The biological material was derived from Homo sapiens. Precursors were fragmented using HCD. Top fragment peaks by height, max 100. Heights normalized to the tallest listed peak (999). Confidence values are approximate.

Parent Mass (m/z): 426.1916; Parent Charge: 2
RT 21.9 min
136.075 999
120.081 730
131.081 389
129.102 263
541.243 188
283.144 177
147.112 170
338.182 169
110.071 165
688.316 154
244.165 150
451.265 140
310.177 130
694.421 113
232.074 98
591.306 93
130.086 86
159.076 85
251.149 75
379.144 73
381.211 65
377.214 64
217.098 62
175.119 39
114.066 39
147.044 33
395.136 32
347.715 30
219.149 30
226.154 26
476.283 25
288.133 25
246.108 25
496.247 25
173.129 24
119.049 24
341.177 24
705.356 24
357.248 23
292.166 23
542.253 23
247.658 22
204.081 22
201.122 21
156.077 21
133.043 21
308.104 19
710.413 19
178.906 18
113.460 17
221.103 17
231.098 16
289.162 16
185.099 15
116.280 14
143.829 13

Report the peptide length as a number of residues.
A total of 6 residues.

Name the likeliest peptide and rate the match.
YFC(cam)AYK (confidence 99%)

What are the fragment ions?
| m/z | ion |
|---|---|
| 120.081 | immonium F |
| 129.102 | y1-H2O+ |
| 130.086 | y1-NH3+ |
| 133.043 | immonium C(cam) |
| 136.075 | immonium Y |
| 147.112 | y1+ |
| 204.081 | int. C(cam)A-CO |
| 232.074 | int. C(cam)A |
| 283.144 | a2+ |
| 292.166 | y2-H2O+ |
| 308.104 | int. FC(cam) |
| 310.177 | y2+ |
| 379.144 | int. FC(cam)A |
| 381.211 | y3+ |
| 395.136 | int. C(cam)AY |
| 541.243 | y4+ |
| 688.316 | y5+ |